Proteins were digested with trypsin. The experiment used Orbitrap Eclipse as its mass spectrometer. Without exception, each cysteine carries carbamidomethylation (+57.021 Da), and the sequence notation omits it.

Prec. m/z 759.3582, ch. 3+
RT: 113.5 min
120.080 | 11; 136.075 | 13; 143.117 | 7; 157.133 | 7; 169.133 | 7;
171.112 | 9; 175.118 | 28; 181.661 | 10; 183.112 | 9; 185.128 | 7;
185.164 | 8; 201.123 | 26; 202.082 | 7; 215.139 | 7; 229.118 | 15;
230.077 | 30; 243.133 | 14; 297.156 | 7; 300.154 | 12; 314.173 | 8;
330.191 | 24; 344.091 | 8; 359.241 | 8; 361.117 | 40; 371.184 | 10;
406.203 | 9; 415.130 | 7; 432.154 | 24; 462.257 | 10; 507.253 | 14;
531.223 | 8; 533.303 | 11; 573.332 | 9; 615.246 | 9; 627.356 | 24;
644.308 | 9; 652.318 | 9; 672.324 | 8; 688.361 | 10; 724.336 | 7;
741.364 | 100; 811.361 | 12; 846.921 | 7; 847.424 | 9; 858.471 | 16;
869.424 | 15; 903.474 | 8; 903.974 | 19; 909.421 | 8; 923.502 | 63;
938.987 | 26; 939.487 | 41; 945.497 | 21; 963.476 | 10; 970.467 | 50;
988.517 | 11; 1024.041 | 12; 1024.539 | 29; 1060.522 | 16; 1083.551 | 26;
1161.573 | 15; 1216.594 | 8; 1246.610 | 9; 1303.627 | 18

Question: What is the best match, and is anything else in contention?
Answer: NDMAVLEAEGYITQPHTSSGR (confidence 99%)

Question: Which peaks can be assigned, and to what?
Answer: 741.364 y7 | 970.467 y9 | 361.117 b3 | 230.077 b2 | 175.118 y1 | 1083.551 y10 | 432.154 b4 | 1303.627 y12 | 869.424 y8 | 507.253 y5 | 243.133 internal-LE | 136.075 immonium Y | 371.184 y7 2+ | 171.112 internal-AV | 652.318 y12 2+ | 406.203 y4 | 1246.610 y11 | 644.308 b6 | 314.173 internal-LEA | 531.223 b5 | 344.091 b3-NH3 | 215.139 internal-IT | 415.130 b4-NH3 | 202.082 a2 | 724.336 y7-NH3 | 143.117 internal-AV-CO

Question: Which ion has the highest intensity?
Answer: The identity of the m/z 741.364 peak is y7: the last 7 residues (PHTSSGR), charge 1+.

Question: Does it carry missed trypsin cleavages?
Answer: Zero.

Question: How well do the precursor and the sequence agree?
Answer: The expected m/z is 759.3586, making the error -0.5 ppm.

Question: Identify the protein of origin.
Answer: Heat-inducible transcription repressor HrcA (hrcA, P9WMK3), residues 46 to 66.